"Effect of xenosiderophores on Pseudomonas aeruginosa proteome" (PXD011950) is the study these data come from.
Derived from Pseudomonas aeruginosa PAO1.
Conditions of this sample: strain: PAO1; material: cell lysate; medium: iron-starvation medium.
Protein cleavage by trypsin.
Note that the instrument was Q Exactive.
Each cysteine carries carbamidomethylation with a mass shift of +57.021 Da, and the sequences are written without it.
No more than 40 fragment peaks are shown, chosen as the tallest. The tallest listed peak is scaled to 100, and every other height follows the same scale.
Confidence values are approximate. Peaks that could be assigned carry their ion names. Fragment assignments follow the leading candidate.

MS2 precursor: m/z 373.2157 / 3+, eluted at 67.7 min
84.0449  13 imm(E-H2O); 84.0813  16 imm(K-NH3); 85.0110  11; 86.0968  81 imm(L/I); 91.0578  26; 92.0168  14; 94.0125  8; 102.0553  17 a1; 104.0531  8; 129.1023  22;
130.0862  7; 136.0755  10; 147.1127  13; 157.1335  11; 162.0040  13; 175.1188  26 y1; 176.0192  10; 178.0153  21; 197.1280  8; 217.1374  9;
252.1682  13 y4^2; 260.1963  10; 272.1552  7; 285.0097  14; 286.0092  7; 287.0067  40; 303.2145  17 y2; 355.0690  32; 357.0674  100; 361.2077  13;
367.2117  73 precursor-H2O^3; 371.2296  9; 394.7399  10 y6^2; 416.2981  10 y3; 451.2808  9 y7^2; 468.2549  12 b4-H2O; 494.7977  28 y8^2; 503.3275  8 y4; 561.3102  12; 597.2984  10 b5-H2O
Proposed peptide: ESLRESLKR
Confidence: confident
Elemental formula: C46H84N16O16 | Calculated mass: 1116.6251 Da | Share of listed intensity explained: 44% | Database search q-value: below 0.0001 | From protein: Pyoverdine synthetase D (pvdD, Q9I182) | Protein's organism: Pseudomonas aeruginosa | Neutral mass: 1116.625 Da | Stretches of unproven order: R4-E5